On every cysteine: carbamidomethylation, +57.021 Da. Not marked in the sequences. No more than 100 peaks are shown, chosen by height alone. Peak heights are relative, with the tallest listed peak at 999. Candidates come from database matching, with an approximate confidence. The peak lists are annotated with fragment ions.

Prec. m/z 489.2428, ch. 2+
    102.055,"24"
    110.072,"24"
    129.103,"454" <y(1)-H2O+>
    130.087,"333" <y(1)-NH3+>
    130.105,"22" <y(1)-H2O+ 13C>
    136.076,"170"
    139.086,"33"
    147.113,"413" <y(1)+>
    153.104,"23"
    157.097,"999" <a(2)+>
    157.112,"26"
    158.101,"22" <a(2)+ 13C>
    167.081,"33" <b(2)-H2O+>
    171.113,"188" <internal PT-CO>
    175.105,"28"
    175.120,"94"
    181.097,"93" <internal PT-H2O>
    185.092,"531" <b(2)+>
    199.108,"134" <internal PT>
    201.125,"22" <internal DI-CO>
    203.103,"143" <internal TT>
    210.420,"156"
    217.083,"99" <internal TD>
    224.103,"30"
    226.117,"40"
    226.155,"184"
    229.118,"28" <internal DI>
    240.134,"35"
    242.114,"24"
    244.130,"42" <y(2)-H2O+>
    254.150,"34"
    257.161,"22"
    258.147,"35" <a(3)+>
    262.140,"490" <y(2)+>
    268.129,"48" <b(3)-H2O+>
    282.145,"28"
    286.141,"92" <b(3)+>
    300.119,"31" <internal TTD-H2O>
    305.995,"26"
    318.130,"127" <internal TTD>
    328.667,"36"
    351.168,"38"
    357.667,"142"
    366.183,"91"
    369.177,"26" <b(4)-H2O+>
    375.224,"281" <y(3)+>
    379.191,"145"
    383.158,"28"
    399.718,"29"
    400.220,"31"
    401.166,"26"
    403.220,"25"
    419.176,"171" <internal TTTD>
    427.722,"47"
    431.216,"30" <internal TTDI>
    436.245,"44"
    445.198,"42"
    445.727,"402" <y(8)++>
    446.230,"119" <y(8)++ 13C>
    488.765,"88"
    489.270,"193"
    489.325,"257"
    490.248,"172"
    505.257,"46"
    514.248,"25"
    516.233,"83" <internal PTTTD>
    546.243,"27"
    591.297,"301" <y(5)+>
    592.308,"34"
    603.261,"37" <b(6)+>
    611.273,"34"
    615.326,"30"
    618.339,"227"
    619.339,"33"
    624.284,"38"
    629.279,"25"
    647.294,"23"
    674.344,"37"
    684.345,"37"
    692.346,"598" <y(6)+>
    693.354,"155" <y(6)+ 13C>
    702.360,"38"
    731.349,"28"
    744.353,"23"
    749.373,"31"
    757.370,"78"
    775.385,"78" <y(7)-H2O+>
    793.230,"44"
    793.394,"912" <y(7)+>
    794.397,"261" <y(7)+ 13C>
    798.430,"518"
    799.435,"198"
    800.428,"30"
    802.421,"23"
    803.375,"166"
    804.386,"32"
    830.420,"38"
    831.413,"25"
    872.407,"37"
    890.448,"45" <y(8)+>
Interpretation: SPTTTDIDK
Posterior probability: 99%
Theoretical neutral mass: 976.4713 Da
Mass error: -0.3 ppm
Bond coverage: 7 of 8
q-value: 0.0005
Taxon: Clostridioides difficile
Neutral mass: 976.471 Da
Residues whose order the peaks leave open: T5-D6

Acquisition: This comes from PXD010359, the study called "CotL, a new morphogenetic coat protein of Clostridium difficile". Material from Clostridioides difficile 630 was analysed. Protein cleavage by trypsin. Data were collected with HCD fragmentation on Q Exactive HF.